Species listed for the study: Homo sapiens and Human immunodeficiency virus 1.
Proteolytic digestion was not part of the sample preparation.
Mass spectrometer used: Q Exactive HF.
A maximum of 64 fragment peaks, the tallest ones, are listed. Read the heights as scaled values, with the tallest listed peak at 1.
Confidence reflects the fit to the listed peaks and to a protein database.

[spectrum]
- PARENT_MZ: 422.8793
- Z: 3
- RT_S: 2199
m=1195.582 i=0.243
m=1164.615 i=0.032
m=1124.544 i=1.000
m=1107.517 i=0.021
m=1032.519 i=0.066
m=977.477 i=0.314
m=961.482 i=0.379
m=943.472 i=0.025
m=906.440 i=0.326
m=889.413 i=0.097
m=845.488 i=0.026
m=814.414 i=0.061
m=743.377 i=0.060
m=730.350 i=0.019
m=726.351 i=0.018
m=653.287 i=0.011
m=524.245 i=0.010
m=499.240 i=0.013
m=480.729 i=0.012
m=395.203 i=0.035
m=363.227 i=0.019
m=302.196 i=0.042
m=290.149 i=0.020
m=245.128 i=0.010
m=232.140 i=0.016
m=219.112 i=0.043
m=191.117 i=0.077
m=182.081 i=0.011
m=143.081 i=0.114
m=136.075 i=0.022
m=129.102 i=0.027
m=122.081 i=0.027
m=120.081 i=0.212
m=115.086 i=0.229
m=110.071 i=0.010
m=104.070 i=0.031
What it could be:
- AAFAPREEGRY - 0.99
Modifications: none
Theoretical neutral mass: 1265.6153 Da
Bond coverage: 8 of 10
Protein: Transmembrane protein 201 (TMEM201, Q5SNT2)
Position in protein: 136-146
Organism: Homo sapiens
Neutral mass: 1265.616 Da
Residues the ladder does not order: P5-R6, G9-R10
Peak annotations: 182.081 y1 +Y; 395.203 y3 +GR; 524.245 y4 +E; 653.287 y5 +E; 906.440 y7 +PR; 977.477 y8 +A; 1124.544 y9 +F; 1195.582 y10 +A; 143.081 b2 +AA; 290.149 b3 +F; 743.377 b7; 889.413 y7-NH3; 480.729 y8-NH3++; 1107.517 y9-NH3; 726.351 b7-NH3; 115.086 a2; 191.117 AF-CO internal; 219.112 AF internal; 120.081 Imm-F; 136.075 Imm-Y